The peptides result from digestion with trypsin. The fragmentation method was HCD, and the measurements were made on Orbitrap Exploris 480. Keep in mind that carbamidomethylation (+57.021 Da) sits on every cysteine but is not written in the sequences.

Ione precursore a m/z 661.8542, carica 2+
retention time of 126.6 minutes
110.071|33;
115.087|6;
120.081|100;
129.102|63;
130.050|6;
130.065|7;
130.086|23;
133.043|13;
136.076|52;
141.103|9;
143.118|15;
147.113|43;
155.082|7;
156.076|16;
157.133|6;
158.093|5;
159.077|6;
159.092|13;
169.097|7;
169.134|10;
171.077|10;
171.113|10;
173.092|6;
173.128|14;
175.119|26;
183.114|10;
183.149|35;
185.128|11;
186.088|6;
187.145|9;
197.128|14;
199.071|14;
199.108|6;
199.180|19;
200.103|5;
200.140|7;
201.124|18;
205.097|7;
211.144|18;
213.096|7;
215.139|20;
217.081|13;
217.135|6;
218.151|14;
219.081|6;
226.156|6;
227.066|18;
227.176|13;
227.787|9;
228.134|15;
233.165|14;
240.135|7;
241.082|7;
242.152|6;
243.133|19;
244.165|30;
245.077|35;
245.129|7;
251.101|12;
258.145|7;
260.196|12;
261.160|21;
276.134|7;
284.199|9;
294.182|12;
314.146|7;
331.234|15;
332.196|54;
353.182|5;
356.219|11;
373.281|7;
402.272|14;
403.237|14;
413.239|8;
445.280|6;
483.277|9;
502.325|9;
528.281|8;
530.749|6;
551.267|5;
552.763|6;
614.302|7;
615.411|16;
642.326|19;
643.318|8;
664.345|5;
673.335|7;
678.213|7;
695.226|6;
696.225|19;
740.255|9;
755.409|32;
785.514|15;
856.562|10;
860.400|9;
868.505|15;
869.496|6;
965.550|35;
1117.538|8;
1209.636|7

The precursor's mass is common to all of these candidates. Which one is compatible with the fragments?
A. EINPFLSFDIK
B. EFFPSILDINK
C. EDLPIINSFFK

Final answer: C, EDLPIINSFFK.

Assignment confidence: 0.99
Matched peaks:
* 120.081 = Imm-F
* 129.102 = y1-H2O
* 147.113 = y1
* 965.550 = y8
* 245.077 = b2
* 755.409 = y6
* 130.086 = y1-NH3
* 642.326 = y5
* 227.066 = b2-H2O
* 868.505 = y7
* 217.081 = a2
* 294.182 = y2
* 483.277 = y8++
* 528.281 = y4